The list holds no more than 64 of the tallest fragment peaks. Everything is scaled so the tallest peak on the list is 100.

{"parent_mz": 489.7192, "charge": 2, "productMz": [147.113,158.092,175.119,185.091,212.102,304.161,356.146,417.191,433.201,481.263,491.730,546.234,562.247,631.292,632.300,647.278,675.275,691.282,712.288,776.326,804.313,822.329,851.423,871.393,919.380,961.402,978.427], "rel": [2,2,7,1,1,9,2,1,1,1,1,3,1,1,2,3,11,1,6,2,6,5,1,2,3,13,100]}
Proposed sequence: RMEEEER, 99%
Mods: none
Monoisotopic mass: 977.4236 Da
Cleavages seen: 6 of 6
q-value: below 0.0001
From protein: Plectin (PLEC, Q15149)
Neutral mass: 977.424 Da
Order not fixed by the main ion series: none
Labelled peaks:
| m/z | ion |
|---|---|
| 175.12 | y1 +R |
| 304.16 | y2 +E |
| 433.20 | y3 +E |
| 562.25 | y4 +E |
| 691.28 | y5 +E |
| 822.33 | y6 +M |
| 417.19 | b3 +RME |
| 546.23 | b4 +E |
| 675.28 | b5 +E |
| 804.31 | b6 +E |
| 158.09 | y1-17 |
| 647.28 | a5 |
| 776.33 | a6 |
| 978.43 | precursor |

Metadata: The sample was obtained from Homo sapiens. Experimental condition: material: kidney glomeruli (laser-microdissected, FFPE biopsy); clinical group: membranous nephropathy. Cleaved with trypsin. Spectra from Q Exactive.